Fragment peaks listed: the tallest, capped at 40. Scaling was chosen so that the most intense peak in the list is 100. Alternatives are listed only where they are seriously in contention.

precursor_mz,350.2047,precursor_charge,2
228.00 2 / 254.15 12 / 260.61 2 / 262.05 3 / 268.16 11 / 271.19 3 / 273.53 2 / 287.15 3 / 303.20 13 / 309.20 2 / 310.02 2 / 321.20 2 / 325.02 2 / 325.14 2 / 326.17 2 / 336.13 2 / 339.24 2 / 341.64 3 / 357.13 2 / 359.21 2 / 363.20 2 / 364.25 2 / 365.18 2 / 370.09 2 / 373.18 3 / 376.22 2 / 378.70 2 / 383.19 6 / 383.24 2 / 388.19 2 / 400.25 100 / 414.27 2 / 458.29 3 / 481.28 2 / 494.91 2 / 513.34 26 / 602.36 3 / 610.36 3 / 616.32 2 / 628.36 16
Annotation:
ion	m/z
y3	303.20
y4	400.25
y5	513.34
y6	628.36
y6-H2O	610.36
internal PGV	254.15
internal LPG	268.16
internal DLP	326.17
Call: ADLPGVK - secure
Modifications: none | Calculated mass: 698.3963 Da | Intensity explained: 71% | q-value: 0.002 | Stretches of unproven order: G5-K7

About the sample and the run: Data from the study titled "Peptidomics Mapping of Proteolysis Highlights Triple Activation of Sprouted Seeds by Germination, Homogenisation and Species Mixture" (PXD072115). Instrument: timsTOF Pro.